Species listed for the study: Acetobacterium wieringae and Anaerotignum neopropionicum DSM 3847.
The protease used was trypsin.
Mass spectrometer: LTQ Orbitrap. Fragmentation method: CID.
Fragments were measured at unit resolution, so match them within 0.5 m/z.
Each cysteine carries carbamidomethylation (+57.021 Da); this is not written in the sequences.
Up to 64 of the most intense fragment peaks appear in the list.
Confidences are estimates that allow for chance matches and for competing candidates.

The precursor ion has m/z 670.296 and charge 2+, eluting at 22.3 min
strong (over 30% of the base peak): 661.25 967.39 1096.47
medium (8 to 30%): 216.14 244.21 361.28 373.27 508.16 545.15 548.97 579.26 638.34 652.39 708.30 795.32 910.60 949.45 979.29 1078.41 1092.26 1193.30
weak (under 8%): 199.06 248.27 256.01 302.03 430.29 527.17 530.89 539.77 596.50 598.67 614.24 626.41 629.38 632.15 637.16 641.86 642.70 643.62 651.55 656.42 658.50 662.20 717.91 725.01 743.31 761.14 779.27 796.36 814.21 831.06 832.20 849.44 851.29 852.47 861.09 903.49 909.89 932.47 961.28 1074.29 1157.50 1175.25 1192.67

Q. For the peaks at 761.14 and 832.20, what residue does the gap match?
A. A difference of 71.06 is observed; it matches alanine (A), residue mass 71.04.

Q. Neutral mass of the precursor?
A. The neutral mass is 1338.577 Da, from (m/z − 1.00728) × 2.

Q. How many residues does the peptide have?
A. Peptide length = 12 residues.

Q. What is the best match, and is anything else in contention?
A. GWEGDSEAM[Oxidation]LTK, probability 99%

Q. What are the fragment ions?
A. 248.27 -> y2, 361.28 -> y3, 508.16 -> y4, 579.26 -> y5, 708.30 -> y6, 795.32 -> y7, 910.60 -> y8, 967.39 -> y9, 1096.47 -> y10, 548.97 -> y10++, 641.86 -> y11++, 244.21 -> b2, 373.27 -> b3, 430.29 -> b4, 545.15 -> b5, 632.15 -> b6, 761.14 -> b7, 832.20 -> b8, 979.29 -> b9, 1092.26 -> b10, 1193.30 -> b11, 949.45 -> y9-H2O, 1078.41 -> y10-H2O, 539.77 -> y10-H2O++, 527.17 -> b5-H2O, 614.24 -> b6-H2O, 743.31 -> b7-H2O, 814.21 -> b8-H2O, 961.28 -> b9-H2O, 1074.29 -> b10-H2O, 1175.25 -> b11-H2O, 216.14 -> a2, 661.25 -> prec-H2O++, 796.36 -> y7 M+1

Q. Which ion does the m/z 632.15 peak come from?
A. The peak at m/z 632.15 is assigned to b6, which represents the first 6 residues (GWEGDS), charge 1+.

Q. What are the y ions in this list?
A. y2, y3, y4, y5, y6, y7, y8, y9, y10 and y11.

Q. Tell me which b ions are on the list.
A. b2, b3, b4, b5, b6, b7, b8, b9, b10 and b11.

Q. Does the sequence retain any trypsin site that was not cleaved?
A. None were missed.